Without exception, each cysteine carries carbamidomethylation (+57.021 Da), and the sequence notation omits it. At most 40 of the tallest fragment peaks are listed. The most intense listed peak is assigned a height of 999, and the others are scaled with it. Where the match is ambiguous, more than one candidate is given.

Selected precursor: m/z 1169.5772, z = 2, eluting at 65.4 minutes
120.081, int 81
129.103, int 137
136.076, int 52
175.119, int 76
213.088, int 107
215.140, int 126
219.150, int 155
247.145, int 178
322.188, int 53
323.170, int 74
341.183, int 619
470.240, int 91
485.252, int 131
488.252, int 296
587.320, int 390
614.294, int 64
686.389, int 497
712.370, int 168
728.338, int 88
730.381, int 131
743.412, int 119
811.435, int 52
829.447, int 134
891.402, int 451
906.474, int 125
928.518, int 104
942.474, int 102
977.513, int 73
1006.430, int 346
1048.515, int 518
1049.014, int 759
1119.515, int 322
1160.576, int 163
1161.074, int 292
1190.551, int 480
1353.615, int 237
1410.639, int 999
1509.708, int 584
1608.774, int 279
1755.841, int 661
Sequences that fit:
1. EIPDKFVVGYALDYNEYFR [0.99]
PTMs: none; Precursor error: +3.5 ppm; Explained intensity: 94%; Organism: Homo sapiens; Residues whose order the peaks leave open: E1-I2, P3-D4
Peak assignments:
120.08 → Imm-F
136.08 → Imm-Y
175.12 → y1
213.09 → internal PD
215.14 → a2
219.15 → internal FV-CO
247.15 → internal FV
322.19 → y2
341.18 → internal PDK
485.25 → y3
488.25 → internal PDKF
587.32 → internal PDKFV
614.29 → y4
686.39 → internal PDKFVV
712.37 → b6-H2O
728.34 → y5
730.38 → b6
811.44 → b7-H2O
829.45 → b7
891.40 → y6
928.52 → b8
942.47 → y15++
1006.43 → y7
1048.52 → y17++
1049.01 → y17++ M+1
1119.52 → y8
1160.58 → prec-H2O++
1161.07 → prec-NH3++
1190.55 → y9
1353.62 → y10
1410.64 → y11
1509.71 → y12
1608.77 → y13
1755.84 → y14

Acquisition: Derived from Homo sapiens. The method of fragmentation was HCD.